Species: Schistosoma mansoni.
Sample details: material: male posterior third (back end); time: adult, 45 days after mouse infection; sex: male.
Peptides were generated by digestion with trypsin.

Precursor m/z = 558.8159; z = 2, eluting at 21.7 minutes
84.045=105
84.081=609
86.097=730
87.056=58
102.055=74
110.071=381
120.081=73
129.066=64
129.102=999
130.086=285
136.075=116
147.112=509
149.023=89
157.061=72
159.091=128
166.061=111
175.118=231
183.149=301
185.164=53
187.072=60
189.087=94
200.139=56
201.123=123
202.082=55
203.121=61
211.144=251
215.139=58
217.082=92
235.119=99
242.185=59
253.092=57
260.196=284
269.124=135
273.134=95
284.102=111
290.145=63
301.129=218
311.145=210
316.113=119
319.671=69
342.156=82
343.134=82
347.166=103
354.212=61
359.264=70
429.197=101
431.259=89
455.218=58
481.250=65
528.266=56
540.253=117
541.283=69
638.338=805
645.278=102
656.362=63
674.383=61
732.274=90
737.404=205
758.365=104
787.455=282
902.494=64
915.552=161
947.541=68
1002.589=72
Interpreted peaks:
129.102 → y1-H2O
86.097 → imm(L/I)
84.081 → imm(K-NH3)
147.112 → y1
130.086 → y1-NH3
260.196 → y2
787.455 → y7
915.552 → y8
316.113 → internal-GEE
84.045 → imm(E-H2O)
758.365 → b7
645.278 → b6
429.197 → internal-GEEI
102.055 → imm(E)
1002.589 → y9
359.264 → y3
242.185 → y2-H2O
87.056 → a1
202.082 → b2
Likeliest peptide: NSKGEEIVLK
Certainty: 0.99
Modifications: none; Mass error: -1.2 ppm; Share of listed intensity explained: 46%; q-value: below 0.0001; Protein: Camp-dependent protein kinase regulatory chain,putative (G4LUC8); Organism: Schistosoma mansoni; Precursor neutral mass: 1115.617 Da; Order not fixed by the main ion series: G4-E6
Looks chimeric with: GNPIVPHTAGR (2+, m/z 559.81): y1 175.118, b3 269.124, y5 541.283, y6 638.338, y7 737.404, y9 947.541